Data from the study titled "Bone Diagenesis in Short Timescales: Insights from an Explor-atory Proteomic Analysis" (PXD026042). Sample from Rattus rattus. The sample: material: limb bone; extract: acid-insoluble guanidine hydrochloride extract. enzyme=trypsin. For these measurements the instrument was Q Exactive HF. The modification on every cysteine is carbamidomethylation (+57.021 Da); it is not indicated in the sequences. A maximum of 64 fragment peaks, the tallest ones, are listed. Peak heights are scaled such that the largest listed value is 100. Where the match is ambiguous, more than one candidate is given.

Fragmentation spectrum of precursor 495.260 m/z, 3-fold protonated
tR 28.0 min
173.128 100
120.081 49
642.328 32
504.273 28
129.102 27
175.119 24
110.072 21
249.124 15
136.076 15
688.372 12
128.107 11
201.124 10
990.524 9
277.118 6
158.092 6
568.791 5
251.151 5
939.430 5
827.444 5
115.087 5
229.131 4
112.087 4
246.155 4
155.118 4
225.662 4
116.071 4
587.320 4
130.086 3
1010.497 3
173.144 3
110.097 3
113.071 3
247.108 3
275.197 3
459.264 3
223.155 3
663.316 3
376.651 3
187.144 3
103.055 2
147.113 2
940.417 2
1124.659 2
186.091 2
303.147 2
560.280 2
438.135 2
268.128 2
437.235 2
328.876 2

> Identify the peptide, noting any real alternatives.
TVFEYRTQNVAR
How sure: 0.99

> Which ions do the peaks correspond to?
175.119 -> y1; 246.155 -> y2; 459.264 -> y4; 587.320 -> y5; 688.372 -> y6; 504.273 -> y8++; 568.791 -> y9++; 642.328 -> y10++; 201.124 -> b2; 158.092 -> y1-NH3; 229.131 -> y2-NH3; 827.444 -> y7-NH3; 990.524 -> y8-NH3; 560.280 -> y9-NH3++; 173.128 -> a2; 249.124 -> int(FE-CO); 277.118 -> int(FE); 112.087 -> imm R-NH3; 120.081 -> imm F; 136.076 -> imm Y

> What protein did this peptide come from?
Collagen type V alpha 2 chain (Col5a2, A0ABK0LY08, Rattus norvegicus), residues 1462 to 1473 (other genes whose proteins hold it: 1).

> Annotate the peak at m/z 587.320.
The ion observed at m/z 587.320 is y5. It represents the last 5 residues (QNVAR), charge 1+.

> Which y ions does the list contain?
y1, y2, y4, y5, y6, y8, y9 and y10.

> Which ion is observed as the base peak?
The identity of the m/z 173.128 peak is a2: the first 2 residues (TV), charge 1+, minus CO.